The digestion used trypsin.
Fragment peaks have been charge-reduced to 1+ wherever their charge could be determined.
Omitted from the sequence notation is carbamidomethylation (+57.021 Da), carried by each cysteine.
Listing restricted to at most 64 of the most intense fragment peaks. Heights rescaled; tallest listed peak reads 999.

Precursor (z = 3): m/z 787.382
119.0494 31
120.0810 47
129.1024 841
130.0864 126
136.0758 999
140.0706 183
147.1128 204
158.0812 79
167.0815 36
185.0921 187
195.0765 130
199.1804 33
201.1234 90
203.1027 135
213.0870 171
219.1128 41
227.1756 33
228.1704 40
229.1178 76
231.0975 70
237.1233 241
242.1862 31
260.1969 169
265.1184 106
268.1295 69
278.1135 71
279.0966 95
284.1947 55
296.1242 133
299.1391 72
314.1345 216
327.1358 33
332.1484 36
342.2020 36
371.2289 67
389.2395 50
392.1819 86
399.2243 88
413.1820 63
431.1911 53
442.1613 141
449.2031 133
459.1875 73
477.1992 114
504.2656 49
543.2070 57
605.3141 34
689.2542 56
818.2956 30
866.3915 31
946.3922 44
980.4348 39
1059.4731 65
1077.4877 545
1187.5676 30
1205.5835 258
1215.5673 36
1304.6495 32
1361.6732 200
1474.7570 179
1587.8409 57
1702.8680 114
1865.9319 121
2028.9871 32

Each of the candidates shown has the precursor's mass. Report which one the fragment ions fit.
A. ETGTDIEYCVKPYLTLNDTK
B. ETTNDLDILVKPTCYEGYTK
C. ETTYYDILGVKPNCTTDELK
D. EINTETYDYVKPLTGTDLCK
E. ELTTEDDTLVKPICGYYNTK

Option C. b and y ions matched: 2 for A, 4 for B, 18 for C, 2 for D and 1 for E.

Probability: 0.99
Marked peaks:
| m/z | ion |
|---|---|
| 136.0758 | immonium Y |
| 129.1024 | y(1)-H2O |
| 1077.4877 | y(9) |
| 1205.5835 | y(10) |
| 237.1233 | int TY-CO |
| 314.1345 | b(3)-H2O |
| 147.1128 | y(1) |
| 1361.6732 | y(12) |
| 1474.7570 | y(13) |
| 213.0870 | b(2)-H2O |
| 260.1969 | y(2) |
| 442.1613 | int YYD |
| 203.1027 | a(2) |
| 130.0864 | y(1)-NH3 |
| 1865.9319 | y(16) |
| 477.1992 | b(4)-H2O |
| 1702.8680 | y(15) |
| 265.1184 | int TY |
| 279.0966 | int YD |
| 201.1234 | int DI-CO |
| 399.2243 | int DILG |
| 392.1819 | int YDI |
| 229.1178 | int DI |
| 299.1391 | int YY-CO |
| 231.0975 | b(2) |
| 371.2289 | y(3)-H2O |
| 1059.4731 | y(9)-H2O |
| 1587.8409 | y(14) |
| 543.2070 | int TYYD |
| 689.2542 | int PNCTTD |
| 284.1947 | int ILG |
| 389.2395 | y(3) |
| 504.2656 | y(4) |
| 228.1704 | int VK |
| 980.4348 | y(8) |
| 332.1484 | b(3) |
| 342.2020 | int DIL |
| 605.3141 | y(5) |
| 227.1756 | int IL |
| 199.1804 | int IL-CO |
| 327.1358 | int YY |
| 1304.6495 | y(11) |
| 2028.9871 | y(17) |
| 242.1862 | y(2)-H2O |
| 866.3915 | y(7) |
| 1187.5676 | y(10)-H2O |